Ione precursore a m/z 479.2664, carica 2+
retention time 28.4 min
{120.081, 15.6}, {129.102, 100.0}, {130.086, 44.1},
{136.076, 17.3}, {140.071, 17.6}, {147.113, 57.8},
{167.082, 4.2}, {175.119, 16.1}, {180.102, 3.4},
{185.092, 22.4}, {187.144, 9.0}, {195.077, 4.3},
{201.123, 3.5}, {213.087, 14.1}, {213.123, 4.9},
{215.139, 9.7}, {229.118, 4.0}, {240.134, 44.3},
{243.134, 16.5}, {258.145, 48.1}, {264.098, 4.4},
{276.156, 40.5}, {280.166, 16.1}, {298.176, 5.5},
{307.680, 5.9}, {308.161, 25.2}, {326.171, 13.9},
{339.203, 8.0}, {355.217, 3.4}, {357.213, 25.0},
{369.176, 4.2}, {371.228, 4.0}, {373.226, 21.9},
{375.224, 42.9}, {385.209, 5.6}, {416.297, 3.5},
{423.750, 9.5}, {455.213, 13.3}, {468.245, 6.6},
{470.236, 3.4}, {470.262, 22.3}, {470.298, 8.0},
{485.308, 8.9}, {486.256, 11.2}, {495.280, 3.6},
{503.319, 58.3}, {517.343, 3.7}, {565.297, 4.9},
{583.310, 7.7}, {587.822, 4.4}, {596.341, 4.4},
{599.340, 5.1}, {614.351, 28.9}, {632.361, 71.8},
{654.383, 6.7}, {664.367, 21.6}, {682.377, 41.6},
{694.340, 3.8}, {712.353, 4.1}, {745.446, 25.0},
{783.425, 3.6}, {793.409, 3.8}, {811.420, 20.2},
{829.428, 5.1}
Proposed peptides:
- (pyro)-QTLEKVEK (very strong)
Modifications: cyclisation to pyroglutamate on the N-terminus | Calculated mass: 956.5179 Da | Matched intensity: 81% | Cleavages seen: 7 of 7 | Protein: Leucine-rich PPR motif-containing protein, mitochondrial (LRPPRC, P42704) | Location: 288-295 | Measured neutral mass: 956.518 Da | Order not fixed by the main ion series: none
Fragment annotation: [(129.102, "y1-18"), (130.086, "y1-17"), (147.113, "y1"), (185.092, "a2"), (187.144, "TL-28 internal"), (195.077, "b2-18"), (201.123, "VE-28 internal"), (213.087, "b2"), (215.139, "TL internal"), (229.118, "VE internal"), (243.134, "LE internal"), (258.145, "y2-18"), (276.156, "y2"), (298.176, "a3"), (307.680, "y5-18^2"), (308.161, "b3-18"), (326.171, "b3"), (357.213, "y3-18"), (371.228, "LEK internal"), (373.226, "y6^2"), (375.224, "y3"), (423.750, "y7^2"), (455.213, "b4"), (470.262, "p-18^2"), (470.298, "LEKV internal"), (485.308, "y4-18"), (486.256, "EKVE internal"), (503.319, "y4"), (565.297, "b5-18"), (583.310, "b5"), (614.351, "y5-18"), (632.361, "y5"), (654.383, "a6"), (664.367, "b6-18"), (682.377, "b6"), (745.446, "y6"), (783.425, "a7"), (793.409, "b7-18"), (811.420, "b7")]

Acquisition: Derived from Homo sapiens. Recorded for this sample: clinical group: histologically normal; time: fetal; material: gut; extract: basic reversed-phase peptide fractionation; method: basic reversed-phase fractionation, LTQ Orbitrap Elite; fraction: 05. The protease used was trypsin. The fragmentation method was HCD.